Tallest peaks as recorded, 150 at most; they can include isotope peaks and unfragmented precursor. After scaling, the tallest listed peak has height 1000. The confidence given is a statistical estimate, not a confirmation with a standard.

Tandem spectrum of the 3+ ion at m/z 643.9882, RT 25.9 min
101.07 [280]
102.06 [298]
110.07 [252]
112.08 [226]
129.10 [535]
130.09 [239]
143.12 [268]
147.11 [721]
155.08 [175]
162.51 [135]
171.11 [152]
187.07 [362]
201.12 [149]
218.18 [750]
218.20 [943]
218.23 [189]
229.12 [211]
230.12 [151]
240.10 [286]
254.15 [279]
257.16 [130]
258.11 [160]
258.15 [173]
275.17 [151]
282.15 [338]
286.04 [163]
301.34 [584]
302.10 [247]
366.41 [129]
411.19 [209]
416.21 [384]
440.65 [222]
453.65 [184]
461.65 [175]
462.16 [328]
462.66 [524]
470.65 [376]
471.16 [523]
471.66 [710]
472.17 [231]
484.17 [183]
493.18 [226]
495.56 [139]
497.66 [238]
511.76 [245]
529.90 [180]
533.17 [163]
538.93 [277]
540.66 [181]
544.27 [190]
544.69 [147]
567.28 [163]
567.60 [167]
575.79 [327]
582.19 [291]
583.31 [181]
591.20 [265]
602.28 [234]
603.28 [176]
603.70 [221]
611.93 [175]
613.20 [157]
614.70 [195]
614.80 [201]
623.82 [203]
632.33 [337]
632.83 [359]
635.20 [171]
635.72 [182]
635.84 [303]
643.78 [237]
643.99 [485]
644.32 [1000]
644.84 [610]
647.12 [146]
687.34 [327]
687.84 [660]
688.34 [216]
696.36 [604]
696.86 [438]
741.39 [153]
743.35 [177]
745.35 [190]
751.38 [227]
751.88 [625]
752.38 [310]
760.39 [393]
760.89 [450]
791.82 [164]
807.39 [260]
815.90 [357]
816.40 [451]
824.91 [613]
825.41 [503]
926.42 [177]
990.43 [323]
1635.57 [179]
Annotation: 147.11 [y(1)], 275.17 [y(2)], 511.76 [y(8)^2+], 575.79 [y(9)^2+], 632.33 [y(10)^2+], 696.36 [y(11)^2+], 760.39 [y(12)^2+], 824.91 [y(13)^2+], 282.15 [b(3)], 411.19 [b(4)], 129.10 [y(1)-18], 130.09 [y(1)-17], 257.16 [y(2)-18], 258.15 [y(2)-17], 567.28 [y(9)-17^2+], 623.82 [y(10)-17^2+], 687.34 [y(11)-18^2+], 687.84 [y(11)-17^2+], 751.38 [y(12)-18^2+], 751.88 [y(12)-17^2+], 815.90 [y(13)-18^2+], 816.40 [y(13)-17^2+], 155.08 [a(2)], 254.15 [a(3)], 643.99 [prec^3+], 101.07 [Imm-Q], 102.06 [Imm-E], 110.07 [Imm-H], 632.83 [y(10)^2+ iso1], 644.32 [prec^3+ iso1], 688.34 [y(11)-17^2+ iso1], 696.86 [y(11)^2+ iso1], 752.38 [y(12)-17^2+ iso1], 760.89 [y(12)^2+ iso1], 825.41 [y(13)^2+ iso1]
Suggested sequence: [Gln->pyro-Glu]-QAVEQQIQSHRETHQK
Estimated confidence: near certain, 99%
Mods: cyclisation to pyroglutamate on the N-terminus; Theoretical neutral mass: 1928.9453 Da; Precursor error: -1.3 ppm; Cleavages seen: 8 of 15; Species: Mus musculus; Measured neutral mass: 1928.943 Da

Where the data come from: Sample from Mus musculus. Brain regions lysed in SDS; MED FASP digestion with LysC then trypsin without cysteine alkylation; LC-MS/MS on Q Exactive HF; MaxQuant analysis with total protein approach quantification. Experimental condition: strain: C57BL/10J; extract: SDS lysate, MED FASP LysC and trypsin digest. The protease here was trypsin. Instrument: Q Exactive HF, HCD.